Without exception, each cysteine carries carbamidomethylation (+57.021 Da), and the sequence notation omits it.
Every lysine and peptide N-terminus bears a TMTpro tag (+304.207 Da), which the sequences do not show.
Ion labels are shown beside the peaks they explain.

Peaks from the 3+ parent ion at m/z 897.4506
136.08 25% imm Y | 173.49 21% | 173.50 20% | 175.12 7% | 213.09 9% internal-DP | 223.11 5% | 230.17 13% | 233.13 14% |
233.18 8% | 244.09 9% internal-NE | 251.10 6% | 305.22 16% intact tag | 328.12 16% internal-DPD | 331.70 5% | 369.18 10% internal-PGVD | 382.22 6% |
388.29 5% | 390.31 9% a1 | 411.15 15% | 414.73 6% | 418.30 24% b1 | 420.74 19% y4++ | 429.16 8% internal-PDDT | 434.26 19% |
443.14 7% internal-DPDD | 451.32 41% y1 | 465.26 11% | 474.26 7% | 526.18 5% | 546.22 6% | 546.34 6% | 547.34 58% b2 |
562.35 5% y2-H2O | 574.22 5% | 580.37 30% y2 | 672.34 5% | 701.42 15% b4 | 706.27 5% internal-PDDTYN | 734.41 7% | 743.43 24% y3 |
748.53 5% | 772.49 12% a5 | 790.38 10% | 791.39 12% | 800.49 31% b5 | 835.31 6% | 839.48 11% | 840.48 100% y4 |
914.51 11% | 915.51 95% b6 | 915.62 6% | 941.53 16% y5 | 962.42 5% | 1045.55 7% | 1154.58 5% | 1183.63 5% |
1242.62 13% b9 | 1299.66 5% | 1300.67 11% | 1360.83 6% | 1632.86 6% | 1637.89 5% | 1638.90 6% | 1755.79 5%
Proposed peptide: IEPGVDPDDTYNETPYEK - 99%
Modifications: only the fixed ones
Molecular formula: C107[13C]14H182N22[15N]4O42
Monoisotopic mass: 2689.3256 Da
Error: +1.6 ppm
Intensity explained: 65%
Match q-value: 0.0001

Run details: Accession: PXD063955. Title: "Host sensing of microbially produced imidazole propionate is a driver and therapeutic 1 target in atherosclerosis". The sample was obtained from Mus musculus. Protease: trypsin. Acquisition: HCD on Orbitrap Fusion.